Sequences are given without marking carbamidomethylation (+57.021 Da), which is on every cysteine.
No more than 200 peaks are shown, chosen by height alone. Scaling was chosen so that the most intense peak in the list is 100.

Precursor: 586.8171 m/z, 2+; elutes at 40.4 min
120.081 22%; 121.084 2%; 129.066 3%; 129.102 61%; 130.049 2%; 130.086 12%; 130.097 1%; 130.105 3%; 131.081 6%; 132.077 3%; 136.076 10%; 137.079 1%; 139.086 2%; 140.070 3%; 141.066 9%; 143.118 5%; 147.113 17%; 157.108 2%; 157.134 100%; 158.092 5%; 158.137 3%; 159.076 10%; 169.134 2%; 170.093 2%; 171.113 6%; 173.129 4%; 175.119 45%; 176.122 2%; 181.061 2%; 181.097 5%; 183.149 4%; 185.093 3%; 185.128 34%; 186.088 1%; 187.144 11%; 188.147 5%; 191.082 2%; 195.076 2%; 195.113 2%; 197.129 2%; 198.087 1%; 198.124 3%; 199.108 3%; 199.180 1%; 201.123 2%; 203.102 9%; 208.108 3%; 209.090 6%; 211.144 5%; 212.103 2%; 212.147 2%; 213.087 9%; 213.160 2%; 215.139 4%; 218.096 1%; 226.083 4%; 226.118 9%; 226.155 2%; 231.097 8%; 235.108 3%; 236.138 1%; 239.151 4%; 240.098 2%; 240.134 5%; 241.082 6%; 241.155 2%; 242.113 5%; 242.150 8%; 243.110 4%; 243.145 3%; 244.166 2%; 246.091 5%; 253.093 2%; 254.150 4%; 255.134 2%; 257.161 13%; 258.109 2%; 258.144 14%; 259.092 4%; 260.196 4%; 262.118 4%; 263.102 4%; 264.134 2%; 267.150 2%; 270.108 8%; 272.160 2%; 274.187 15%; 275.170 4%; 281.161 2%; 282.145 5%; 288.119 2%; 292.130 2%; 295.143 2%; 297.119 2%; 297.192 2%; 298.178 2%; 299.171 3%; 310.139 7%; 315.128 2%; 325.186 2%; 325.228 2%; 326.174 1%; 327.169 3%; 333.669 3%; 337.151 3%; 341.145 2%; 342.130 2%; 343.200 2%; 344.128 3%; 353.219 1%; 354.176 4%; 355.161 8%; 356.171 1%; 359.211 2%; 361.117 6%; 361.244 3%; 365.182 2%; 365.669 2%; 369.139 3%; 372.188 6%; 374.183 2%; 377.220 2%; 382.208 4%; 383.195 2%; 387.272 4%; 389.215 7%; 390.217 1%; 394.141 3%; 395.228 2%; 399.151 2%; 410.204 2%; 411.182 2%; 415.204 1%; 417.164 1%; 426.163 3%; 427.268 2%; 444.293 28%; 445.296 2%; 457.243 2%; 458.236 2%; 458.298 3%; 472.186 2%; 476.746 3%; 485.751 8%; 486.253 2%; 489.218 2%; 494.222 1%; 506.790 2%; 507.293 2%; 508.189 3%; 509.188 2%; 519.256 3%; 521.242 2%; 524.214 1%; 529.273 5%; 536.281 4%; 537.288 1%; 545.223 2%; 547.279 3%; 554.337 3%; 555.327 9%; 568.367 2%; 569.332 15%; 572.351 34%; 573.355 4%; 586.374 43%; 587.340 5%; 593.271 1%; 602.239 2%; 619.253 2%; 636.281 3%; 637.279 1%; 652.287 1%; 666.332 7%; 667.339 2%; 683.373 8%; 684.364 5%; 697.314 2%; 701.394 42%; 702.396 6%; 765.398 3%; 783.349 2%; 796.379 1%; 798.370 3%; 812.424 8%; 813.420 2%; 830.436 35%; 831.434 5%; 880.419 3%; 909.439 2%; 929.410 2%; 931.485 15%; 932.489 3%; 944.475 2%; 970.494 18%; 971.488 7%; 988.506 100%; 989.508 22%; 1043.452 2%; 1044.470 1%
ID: ALGTEEQGIVR - 0.99
Calculated mass: 1171.6197 Da
Protein: cysteine desulfurase (TDE_0679, Q73PW6)
Interpreted peaks: int GT-28 = 131.081; int GT-18 = 141.066; int LG-28 = 143.118; y1-18 = 157.108; a2 = 157.134; y1-17 = 158.092; a2 isotope = 158.137; int GT = 159.076; int LG = 171.113; y1 = 175.119; y1 isotope = 176.122; b2 = 185.128; int QG = 186.088; int TE-28 = 203.102; int TE-18 = 213.087; int IV = 213.160; int TE = 231.097; int EQ-18 = 240.098; int EE-18 = 241.082; b3 = 242.150; int LGT-18 = 254.150; y2-17 = 257.161; int EQ = 258.109; int EE = 259.092; int GTE-18 = 270.108; int LGT = 272.160; y2 = 274.187; int GTE = 288.119; int EQG-18 = 297.119; int QGI = 299.171; int EQG = 315.128; b4-18 = 325.186; b4 = 343.200; y3 = 387.272; int GTEE = 417.164; y4-17 = 427.268; y4 = 444.293; y4 isotope = 445.296; y8-18(2+) = 457.243; y9-18(2+) = 485.751; y9-18(2+) isotope = 486.253; y5-17 = 555.327; y5 = 572.351; y5 isotope = 573.355; y6-17 = 684.364; y6 = 701.394; y6 isotope = 702.396; y7-18 = 812.424; y7-18 isotope = 813.420; y7 = 830.436; y7 isotope = 831.434; y8 = 931.485; y8 isotope = 932.489; y9-18 = 970.494; y9 = 988.506; y9 isotope = 989.508

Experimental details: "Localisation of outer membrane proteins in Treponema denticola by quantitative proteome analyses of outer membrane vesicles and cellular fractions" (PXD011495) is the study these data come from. Sample source (organism): Treponema denticola ATCC 35405. Sample details: strain: ATCC 35405. For digestion, trypsin was used. The measurements were made on Q Exactive.